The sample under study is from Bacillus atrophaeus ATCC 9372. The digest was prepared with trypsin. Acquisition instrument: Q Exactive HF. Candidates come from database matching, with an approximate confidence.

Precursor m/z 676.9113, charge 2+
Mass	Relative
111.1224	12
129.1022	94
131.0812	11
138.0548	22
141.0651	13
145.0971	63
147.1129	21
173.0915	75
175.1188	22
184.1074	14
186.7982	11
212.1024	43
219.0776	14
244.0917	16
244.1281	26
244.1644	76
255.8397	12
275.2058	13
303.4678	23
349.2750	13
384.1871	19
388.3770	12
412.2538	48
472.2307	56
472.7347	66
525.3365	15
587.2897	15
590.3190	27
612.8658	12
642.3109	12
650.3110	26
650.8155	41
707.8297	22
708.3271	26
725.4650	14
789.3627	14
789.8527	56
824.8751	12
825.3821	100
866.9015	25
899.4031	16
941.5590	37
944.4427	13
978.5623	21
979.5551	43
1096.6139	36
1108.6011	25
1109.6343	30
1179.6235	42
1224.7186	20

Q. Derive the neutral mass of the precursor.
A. The m/z less the proton mass (1.00728), all multiplied by 2, is 1351.808 Da.

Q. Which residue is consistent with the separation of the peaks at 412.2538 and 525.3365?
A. The difference is 113.0827, which corresponds to leucine or isoleucine (L/I), residue mass 113.0841.

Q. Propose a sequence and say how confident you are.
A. KKEELSLLPAPK
How sure: high
Other contenders: -

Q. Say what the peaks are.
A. 147.1129 y1 +K, 244.1644 y2 +P, 412.2538 y4 +PA, 525.3365 y5 +L, 725.4650 y7 +SL, 1096.6139 y10 +EEL, 1224.7186 y11 +K, 612.8658 y11++, 941.5590 b8, 129.1022 y1-H2O

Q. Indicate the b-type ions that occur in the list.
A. b8.

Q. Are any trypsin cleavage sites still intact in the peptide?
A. 2, after K1 and K2.

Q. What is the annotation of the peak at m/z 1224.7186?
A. The ion y11 accounts for m/z 1224.7186: the last 11 residues (KEELSLLPAPK), charge 1+.